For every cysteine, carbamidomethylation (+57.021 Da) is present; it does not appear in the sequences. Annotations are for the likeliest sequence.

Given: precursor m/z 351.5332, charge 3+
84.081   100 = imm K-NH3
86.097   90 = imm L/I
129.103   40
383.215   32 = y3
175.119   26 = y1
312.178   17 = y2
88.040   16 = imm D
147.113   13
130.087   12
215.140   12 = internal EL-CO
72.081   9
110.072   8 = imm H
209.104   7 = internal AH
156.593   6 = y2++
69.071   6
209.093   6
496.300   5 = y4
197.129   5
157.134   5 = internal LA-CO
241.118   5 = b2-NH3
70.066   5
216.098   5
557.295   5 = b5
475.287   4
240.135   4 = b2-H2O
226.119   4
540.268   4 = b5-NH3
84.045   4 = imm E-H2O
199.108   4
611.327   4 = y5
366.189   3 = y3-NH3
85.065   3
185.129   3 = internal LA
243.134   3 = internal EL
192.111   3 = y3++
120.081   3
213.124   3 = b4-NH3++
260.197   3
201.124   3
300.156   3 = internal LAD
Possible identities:
1. KELADIAHR, 0.99
Mods: none | Chemical formula: C45H77N15O14 | Calculated mass: 1051.5774 Da | Matched intensity: 75% | Measured neutral mass: 1051.578 Da

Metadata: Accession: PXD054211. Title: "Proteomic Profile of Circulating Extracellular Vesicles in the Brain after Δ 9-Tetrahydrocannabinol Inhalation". Source organism: Rattus norvegicus. Sample conditions: strain: Wistar; material: cerebrospinal fluid extracellular vesicles; extract: size-exclusion EV isolation, RIPA lysis, tryptic digest. Peptides were generated by digestion with trypsin. Acquisition was done on Q Exactive HF-X.